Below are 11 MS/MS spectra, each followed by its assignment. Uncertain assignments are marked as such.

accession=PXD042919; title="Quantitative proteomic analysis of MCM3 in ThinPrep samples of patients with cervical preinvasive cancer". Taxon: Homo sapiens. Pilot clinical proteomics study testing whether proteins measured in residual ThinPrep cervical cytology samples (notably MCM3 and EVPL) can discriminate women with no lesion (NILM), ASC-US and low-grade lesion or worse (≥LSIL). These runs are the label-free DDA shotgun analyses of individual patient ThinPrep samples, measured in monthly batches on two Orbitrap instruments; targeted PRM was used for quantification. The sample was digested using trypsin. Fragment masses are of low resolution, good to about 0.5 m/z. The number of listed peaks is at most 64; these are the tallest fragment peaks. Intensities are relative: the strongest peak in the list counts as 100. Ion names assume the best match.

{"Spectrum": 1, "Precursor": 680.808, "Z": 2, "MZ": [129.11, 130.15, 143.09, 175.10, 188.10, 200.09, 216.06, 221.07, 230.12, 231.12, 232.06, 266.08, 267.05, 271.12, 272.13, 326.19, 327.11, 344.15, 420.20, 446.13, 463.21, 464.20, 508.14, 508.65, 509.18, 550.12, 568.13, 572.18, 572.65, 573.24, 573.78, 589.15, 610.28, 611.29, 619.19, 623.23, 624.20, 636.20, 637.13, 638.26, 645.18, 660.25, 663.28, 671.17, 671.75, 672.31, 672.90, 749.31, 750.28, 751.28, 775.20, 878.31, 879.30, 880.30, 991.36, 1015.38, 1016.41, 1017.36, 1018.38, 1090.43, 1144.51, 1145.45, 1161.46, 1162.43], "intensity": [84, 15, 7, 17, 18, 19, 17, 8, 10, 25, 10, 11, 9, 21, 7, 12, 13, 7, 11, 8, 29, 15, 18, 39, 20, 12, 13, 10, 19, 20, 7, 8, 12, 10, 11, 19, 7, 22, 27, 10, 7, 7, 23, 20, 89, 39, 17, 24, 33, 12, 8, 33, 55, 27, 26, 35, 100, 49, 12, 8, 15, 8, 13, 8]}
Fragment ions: 175.10 -> y1; 200.09 -> b2; 271.12 -> b3; 344.15 -> y3-NH3; 568.13 -> b6-H2O; 572.18 -> y6-NH3 or y12-H2O 2+; 589.15 -> y6; 645.18 -> y13 2+; 660.25 -> y7; 671.75 -> p-H2O 2+; 775.20 -> y8; 991.36 -> y10; 1090.43 -> y11; 1144.51 -> y12-NH3; 1145.45 -> y12-NH3 iso1; 1161.46 -> y12; 1162.43 -> y12 iso1
Proposed peptide: AQAVSEDAGGNEGR
How sure: firm
Molecular formula: C52H85N19O24 | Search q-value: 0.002

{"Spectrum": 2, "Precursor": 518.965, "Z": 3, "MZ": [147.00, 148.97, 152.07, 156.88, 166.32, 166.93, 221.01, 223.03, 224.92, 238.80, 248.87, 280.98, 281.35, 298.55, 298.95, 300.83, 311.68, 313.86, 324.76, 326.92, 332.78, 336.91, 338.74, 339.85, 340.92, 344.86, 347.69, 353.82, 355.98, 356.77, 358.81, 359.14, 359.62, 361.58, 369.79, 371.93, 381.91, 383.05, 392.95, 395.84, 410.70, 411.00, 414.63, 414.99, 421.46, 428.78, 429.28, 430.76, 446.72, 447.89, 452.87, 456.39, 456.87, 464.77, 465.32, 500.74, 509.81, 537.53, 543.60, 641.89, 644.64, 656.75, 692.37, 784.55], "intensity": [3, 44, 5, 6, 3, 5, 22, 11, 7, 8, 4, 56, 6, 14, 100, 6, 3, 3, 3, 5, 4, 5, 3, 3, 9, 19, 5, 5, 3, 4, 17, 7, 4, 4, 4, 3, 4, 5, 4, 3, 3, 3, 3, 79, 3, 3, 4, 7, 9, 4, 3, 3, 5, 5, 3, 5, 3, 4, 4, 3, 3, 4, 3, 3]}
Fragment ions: -
Proposed peptide: no confident match

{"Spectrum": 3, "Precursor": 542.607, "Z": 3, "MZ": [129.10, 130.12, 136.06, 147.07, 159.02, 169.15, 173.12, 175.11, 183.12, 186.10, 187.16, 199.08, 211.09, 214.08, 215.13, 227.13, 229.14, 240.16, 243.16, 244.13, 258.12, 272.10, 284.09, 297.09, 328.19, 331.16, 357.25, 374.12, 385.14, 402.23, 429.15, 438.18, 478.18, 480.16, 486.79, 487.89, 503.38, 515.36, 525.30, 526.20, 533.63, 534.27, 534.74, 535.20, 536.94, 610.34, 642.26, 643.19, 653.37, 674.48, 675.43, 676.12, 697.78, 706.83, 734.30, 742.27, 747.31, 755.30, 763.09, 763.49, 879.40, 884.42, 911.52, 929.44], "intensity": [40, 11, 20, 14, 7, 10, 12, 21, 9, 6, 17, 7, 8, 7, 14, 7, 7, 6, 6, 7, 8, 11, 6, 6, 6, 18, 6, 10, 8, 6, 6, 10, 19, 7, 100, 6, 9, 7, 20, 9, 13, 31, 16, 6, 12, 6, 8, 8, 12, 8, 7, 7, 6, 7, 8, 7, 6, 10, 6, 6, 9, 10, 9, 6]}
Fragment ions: 129.10 -> y1-H2O; 136.06 -> Y immonium; 147.07 -> y1; 159.02 -> b2; 258.12 -> y2-H2O; 374.12 -> y6 2+; 503.38 -> y4; 536.94 -> p-H2O 3+; 734.30 -> y11 2+; 742.27 -> b6; 747.31 -> y6; 763.09 -> y12 2+; 879.40 -> b7; 884.42 -> y7
Proposed peptide: TGYTYRHPFVQEK
How sure: good
Molecular formula: C75H108N20O21 | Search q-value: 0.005

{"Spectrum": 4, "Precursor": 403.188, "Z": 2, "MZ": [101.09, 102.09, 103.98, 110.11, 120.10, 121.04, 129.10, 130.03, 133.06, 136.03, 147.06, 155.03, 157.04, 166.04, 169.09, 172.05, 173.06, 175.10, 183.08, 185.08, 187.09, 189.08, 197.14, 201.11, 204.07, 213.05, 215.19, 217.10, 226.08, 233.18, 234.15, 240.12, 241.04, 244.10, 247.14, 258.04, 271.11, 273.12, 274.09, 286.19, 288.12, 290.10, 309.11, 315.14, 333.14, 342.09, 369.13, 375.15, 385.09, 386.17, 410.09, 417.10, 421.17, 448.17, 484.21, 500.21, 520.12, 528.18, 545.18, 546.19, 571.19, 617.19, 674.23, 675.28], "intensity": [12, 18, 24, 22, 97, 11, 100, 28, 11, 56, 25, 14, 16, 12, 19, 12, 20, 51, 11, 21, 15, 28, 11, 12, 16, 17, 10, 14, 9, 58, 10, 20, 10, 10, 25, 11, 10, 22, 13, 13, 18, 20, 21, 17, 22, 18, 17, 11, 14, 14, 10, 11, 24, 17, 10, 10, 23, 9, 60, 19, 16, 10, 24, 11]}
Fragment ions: 157.04 -> y1-H2O; 175.10 -> y1; 189.08 -> b2; 258.04 -> a3; 273.12 -> y2-NH3; 286.19 -> b3; 290.10 -> y2; 385.09 -> b4; 421.17 -> y3; 617.19 -> y5; 674.23 -> y6; 675.28 -> y6 iso1
Proposed peptide: MGPVMDR
How sure: good
Molecular formula: C32H56N10O10S2 | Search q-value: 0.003

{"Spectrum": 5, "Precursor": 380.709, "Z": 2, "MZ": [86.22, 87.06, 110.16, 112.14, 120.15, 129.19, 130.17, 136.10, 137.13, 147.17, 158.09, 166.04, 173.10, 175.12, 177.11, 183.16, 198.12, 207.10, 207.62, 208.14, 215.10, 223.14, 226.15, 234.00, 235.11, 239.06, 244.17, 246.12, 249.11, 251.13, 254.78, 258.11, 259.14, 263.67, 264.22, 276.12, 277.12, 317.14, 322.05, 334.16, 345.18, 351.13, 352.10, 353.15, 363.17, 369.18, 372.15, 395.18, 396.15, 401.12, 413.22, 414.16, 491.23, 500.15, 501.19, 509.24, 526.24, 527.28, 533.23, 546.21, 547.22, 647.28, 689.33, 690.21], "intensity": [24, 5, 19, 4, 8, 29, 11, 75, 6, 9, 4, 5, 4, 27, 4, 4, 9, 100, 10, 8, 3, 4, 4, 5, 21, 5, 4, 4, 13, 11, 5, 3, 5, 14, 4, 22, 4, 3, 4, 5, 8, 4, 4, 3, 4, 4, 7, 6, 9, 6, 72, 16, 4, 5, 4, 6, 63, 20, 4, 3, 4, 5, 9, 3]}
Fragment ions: -
Proposed peptide: no peptide assigned

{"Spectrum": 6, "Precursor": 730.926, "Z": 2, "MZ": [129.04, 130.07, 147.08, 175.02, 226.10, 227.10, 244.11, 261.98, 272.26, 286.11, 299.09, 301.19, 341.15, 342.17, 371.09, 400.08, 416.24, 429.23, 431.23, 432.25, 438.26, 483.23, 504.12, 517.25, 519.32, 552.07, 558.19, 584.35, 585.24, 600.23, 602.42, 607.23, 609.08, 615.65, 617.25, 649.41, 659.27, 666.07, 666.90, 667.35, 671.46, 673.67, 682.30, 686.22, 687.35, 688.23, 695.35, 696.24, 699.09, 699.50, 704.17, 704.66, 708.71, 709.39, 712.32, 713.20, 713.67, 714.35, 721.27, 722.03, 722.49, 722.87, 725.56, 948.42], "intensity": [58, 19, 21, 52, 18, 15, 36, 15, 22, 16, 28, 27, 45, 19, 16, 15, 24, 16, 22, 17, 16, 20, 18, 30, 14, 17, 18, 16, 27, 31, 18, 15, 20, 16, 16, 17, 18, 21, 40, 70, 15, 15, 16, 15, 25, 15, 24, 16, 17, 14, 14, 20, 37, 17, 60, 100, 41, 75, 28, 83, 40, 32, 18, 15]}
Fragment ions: -
Proposed peptide: no reliable match

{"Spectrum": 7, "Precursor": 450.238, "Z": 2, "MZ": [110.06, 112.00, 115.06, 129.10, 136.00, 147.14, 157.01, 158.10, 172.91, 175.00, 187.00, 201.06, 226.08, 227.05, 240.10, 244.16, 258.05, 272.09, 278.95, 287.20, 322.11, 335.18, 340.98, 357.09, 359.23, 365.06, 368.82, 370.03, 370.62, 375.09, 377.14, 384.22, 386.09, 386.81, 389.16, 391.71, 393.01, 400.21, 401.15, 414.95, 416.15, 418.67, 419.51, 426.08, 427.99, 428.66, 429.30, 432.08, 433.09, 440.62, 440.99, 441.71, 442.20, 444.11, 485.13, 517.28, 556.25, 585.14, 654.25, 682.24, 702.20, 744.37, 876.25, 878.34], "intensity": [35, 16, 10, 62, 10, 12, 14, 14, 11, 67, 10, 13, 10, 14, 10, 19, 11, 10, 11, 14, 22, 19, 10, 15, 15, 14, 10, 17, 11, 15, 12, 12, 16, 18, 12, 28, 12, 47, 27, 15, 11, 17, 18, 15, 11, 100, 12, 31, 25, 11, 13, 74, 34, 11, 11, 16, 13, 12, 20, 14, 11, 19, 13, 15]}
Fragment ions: 157.01 -> y1-H2O; 175.00 -> y1; 226.08 -> b2-H2O; 227.05 -> b2-NH3; 244.16 -> b2; 272.09 -> y2; 357.09 -> b3; 442.20 -> p-NH3 2+
Proposed peptide: QDIRDPR
How sure: tentative
Not ruled out: KEGAAGNPR, speculative
More than one sequence is compatible with the scan.

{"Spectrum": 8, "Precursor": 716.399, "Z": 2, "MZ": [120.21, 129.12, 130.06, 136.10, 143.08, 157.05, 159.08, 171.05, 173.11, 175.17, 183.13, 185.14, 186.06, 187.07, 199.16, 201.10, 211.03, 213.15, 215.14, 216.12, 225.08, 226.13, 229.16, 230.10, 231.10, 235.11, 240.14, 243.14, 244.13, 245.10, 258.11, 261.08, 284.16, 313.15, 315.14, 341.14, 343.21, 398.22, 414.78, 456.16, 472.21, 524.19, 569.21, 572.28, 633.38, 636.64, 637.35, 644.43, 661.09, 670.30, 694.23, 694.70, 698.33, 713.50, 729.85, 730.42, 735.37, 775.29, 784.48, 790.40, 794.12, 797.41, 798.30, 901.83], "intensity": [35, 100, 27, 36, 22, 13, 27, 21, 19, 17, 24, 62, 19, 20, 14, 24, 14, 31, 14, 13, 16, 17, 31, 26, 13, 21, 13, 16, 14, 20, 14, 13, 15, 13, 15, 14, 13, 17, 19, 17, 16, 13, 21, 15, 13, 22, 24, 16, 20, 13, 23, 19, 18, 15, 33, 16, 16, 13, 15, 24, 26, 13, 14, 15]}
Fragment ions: 120.21 -> F immonium; 157.05 -> y1-H2O; 159.08 -> b2; 175.17 -> y1; 315.14 -> a4; 343.21 -> b4; 456.16 -> b5; 569.21 -> b6; 735.37 -> y6
Proposed peptide: TGALLLQGFIQDR
How sure: tentative

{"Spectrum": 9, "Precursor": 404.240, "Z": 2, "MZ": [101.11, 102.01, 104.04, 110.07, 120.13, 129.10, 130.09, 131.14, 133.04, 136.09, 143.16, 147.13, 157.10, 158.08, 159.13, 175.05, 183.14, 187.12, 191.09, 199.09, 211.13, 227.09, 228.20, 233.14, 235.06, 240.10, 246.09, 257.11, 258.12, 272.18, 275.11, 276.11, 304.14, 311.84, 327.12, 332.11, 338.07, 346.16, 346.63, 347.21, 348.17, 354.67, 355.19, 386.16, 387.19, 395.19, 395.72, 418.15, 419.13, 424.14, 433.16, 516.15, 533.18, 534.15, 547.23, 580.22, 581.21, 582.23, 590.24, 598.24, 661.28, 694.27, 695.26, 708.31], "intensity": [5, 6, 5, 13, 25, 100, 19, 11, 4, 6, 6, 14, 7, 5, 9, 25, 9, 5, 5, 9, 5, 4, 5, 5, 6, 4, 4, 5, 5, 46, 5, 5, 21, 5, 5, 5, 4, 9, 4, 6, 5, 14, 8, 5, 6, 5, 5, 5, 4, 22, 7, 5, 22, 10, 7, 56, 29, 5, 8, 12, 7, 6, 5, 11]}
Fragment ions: -
Proposed peptide: no confident match

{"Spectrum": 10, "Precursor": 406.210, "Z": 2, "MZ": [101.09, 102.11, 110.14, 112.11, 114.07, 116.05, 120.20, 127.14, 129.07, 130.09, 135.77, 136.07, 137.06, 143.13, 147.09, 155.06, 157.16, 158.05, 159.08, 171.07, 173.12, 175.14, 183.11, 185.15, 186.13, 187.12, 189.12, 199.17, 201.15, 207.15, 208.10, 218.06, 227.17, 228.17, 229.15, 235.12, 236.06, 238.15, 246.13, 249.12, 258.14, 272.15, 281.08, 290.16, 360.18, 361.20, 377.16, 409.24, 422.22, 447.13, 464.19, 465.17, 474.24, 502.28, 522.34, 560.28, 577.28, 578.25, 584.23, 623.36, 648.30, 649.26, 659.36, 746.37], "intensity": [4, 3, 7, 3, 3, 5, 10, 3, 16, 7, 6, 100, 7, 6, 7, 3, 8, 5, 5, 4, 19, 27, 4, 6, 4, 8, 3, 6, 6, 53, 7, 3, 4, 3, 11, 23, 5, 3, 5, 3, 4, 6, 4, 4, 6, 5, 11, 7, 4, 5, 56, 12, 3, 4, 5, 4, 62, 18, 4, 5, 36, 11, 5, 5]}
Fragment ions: 157.16 -> y1-H2O; 175.14 -> y1; 207.15 -> a2; 229.15 -> y2-NH3; 235.12 -> b2; 246.13 -> y2; 360.18 -> y3-NH3; 377.16 -> y3; 447.13 -> y4-NH3; 464.19 -> y4; 465.17 -> y4 iso1; 560.28 -> y5-NH3; 577.28 -> y5; 578.25 -> y5 iso1; 648.30 -> y6; 649.26 -> y6 iso1
Proposed peptide: YAISMAR
How sure: firm
Molecular formula: C35H58N10O10S | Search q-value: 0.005

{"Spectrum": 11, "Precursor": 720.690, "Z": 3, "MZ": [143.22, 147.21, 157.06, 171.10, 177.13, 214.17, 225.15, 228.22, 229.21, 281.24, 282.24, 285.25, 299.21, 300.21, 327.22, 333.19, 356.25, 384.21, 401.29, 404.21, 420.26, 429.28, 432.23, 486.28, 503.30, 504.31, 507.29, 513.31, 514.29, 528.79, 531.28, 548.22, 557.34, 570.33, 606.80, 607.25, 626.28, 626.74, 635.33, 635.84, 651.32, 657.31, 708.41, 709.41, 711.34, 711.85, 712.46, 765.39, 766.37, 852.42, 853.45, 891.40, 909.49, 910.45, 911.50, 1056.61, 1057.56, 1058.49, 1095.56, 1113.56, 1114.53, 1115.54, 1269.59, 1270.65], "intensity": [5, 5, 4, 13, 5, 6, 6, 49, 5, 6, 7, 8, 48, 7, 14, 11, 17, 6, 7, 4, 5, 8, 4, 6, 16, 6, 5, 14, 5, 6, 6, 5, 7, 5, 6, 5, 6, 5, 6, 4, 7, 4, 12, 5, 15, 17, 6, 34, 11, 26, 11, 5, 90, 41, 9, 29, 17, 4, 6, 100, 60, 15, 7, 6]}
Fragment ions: -
Proposed peptide: unassigned